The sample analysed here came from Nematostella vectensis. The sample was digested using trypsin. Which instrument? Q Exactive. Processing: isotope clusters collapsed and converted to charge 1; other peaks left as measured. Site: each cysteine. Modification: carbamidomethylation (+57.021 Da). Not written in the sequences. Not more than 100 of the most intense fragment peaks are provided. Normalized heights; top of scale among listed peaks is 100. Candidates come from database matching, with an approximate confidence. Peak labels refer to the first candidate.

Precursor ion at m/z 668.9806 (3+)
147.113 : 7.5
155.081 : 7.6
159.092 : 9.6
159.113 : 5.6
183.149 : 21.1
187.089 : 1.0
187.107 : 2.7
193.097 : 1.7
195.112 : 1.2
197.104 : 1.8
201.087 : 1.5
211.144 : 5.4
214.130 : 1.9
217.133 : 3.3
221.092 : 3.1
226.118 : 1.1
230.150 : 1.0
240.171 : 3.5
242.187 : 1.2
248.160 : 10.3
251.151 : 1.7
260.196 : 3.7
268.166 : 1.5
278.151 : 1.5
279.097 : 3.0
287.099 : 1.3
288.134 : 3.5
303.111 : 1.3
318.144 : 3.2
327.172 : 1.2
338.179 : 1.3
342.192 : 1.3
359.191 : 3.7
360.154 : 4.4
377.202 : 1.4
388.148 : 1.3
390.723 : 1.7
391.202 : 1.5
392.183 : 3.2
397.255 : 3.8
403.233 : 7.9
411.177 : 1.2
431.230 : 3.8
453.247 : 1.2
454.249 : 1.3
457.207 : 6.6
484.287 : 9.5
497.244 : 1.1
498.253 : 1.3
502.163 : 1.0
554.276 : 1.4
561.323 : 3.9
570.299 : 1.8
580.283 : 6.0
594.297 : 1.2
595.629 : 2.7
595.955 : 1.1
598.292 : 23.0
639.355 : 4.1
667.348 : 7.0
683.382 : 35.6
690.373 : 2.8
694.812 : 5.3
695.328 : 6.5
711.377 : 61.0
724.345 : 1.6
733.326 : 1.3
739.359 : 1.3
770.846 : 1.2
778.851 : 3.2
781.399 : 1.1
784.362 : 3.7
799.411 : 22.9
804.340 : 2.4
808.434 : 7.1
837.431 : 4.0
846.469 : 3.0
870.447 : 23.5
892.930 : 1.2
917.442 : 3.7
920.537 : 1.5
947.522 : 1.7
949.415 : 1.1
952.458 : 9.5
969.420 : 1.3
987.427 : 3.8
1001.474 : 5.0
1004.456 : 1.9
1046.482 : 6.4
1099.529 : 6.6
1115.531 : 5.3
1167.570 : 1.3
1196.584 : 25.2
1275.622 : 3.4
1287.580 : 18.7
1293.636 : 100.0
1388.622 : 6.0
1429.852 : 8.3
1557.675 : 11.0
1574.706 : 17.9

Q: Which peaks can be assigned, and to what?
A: 147.11 -> y1, 260.20 -> y2, 397.26 -> y3, 484.29 -> y4, 799.41 -> y6, 870.45 -> y7, 1115.53 -> y9, 1287.58 -> y11, 1388.62 -> y12, 694.81 -> y12++, 1574.71 -> y13, 892.93 -> y15++, 221.09 -> b2, 318.14 -> b3, 431.23 -> b4, 1004.46 -> b9, 242.19 -> y2-H2O, 327.17 -> y5-NH3++, 781.40 -> y6-H2O, 391.20 -> y6-H2O++, 1557.68 -> y13-NH3, 778.85 -> y13-H2O++, 987.43 -> b9-NH3, 193.10 -> a2, 403.23 -> a4, 268.17 -> internal GPI, 287.10 -> internal GDN, 338.18 -> internal SHL, 388.15 -> internal TGDN, 411.18 -> internal WSH, 159.09 -> Imm-W

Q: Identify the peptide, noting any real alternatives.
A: YGPIWTGDNMAEWSHLK
P(correct): 99%

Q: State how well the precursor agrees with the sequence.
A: Error in ppm: 0.0 (calculated m/z 668.9806).

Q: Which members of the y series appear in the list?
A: y1, y2, y3, y4, y6, y7, y9, y11, y12, y13 and y15.

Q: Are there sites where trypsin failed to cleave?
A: Zero missed sites.